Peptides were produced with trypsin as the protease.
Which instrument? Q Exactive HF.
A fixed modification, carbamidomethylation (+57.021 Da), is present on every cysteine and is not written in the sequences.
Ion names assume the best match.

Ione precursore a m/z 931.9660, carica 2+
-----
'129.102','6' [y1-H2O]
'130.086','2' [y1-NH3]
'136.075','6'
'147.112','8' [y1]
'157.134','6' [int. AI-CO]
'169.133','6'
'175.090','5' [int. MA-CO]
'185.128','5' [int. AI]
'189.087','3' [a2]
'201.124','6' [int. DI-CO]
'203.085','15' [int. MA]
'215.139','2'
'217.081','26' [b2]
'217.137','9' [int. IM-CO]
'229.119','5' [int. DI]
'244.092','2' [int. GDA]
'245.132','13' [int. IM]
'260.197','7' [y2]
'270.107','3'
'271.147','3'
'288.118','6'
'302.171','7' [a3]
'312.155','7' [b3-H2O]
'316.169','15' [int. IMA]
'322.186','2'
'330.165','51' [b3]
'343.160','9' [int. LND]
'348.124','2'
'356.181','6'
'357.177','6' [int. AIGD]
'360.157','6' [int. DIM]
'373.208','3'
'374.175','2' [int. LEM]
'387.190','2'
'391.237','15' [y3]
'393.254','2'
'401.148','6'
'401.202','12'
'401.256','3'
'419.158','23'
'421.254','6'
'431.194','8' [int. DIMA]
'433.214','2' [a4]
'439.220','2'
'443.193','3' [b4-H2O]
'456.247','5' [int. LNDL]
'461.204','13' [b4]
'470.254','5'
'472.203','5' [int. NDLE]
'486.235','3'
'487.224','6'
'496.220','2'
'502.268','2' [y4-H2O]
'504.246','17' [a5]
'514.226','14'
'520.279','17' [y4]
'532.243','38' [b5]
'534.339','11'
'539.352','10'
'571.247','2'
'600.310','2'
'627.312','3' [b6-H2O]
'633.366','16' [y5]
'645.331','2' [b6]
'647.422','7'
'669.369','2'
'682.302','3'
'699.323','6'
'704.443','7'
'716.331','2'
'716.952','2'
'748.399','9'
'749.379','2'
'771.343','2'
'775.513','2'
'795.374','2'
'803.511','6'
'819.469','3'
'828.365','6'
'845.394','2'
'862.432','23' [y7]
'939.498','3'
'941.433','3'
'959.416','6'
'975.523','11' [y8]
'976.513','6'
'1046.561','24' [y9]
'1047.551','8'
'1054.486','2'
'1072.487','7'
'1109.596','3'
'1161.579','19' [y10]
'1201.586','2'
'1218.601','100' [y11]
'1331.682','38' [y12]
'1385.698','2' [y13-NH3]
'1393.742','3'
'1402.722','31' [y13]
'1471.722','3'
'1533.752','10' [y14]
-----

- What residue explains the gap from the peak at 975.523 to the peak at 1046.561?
  The interval measures 71.038 and matches alanine (A), residue mass 71.037.

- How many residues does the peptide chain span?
  A total of 17 residues.

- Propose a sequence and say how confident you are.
  TDIMAIGDALNDLEMLK (prob. 99%)